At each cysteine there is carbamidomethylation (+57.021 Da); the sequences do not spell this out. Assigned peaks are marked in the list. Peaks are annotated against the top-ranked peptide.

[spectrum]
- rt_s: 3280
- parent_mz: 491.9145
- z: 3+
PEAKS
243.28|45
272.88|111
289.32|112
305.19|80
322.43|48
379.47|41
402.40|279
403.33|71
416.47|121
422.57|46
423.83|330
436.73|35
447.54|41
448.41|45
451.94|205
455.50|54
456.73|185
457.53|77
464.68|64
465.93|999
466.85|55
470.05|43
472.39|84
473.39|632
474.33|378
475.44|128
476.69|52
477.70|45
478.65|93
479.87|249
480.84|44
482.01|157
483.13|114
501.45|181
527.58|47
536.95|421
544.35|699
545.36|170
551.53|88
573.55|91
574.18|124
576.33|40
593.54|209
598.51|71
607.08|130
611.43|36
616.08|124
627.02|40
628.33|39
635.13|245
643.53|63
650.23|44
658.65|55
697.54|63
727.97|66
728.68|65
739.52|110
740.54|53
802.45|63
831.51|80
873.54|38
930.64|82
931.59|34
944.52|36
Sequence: unassigned

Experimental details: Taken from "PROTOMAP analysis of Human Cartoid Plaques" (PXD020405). Origin (species): Homo sapiens. The study compares the proteome of ruptured (ulcerated) regions of human carotid atherosclerotic plaques with stable plaque tissue from the same specimens, using the PROTOMAP approach. Digestion enzyme: trypsin. The fragments were produced by CID. The fragment scans are low resolution (about ±0.5 m/z).